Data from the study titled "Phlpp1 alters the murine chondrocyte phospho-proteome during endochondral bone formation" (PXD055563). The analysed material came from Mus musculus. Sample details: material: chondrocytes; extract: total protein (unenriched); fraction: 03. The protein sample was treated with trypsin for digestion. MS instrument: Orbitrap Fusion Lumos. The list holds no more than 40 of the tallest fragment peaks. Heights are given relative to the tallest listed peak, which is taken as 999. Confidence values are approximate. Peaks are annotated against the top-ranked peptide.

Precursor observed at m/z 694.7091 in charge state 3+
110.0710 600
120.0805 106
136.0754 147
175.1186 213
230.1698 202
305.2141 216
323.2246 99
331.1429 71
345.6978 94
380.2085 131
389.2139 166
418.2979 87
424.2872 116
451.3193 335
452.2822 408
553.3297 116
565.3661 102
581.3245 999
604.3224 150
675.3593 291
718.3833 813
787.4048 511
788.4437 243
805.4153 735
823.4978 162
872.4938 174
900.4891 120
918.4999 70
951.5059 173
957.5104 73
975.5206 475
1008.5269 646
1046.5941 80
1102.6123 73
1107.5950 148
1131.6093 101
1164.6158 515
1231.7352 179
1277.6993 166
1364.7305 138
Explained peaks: {"175.1186": "y1", "604.3224": "y5", "675.3593": "y6", "788.4437": "y7", "951.5059": "y8", "1008.5269": "y9", "1107.5950": "y10", "1164.6158": "y11", "1277.6993": "y12", "1364.7305": "y13", "452.2822": "b1", "581.3245": "b2", "718.3833": "b3", "805.4153": "b4", "918.4999": "b5", "975.5206": "b6", "1131.6093": "b8", "787.4048": "b4-18", "900.4891": "b5-18", "957.5104": "b6-18", "424.2872": "a1", "553.3297": "a2", "331.1429": "int(GC[+57.0215]L)", "110.0710": "imm. H", "120.0805": "imm. F", "136.0754": "imm. Y", "305.2141": "tag ion"}
Candidate sequences:
* [+304.2071]-FEHSLGVGYLAGC[+57.0215]LVR (99%)
Molecular formula: C88[13C]7H149N23[15N]2O25S
Error: +0.1 ppm
Share of listed intensity explained: 82%
Bonds covered: 12 of 15
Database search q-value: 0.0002
Organism: Mus musculus
Precursor neutral mass: 2081.105 Da
Order not shown by the fragments: G12-V15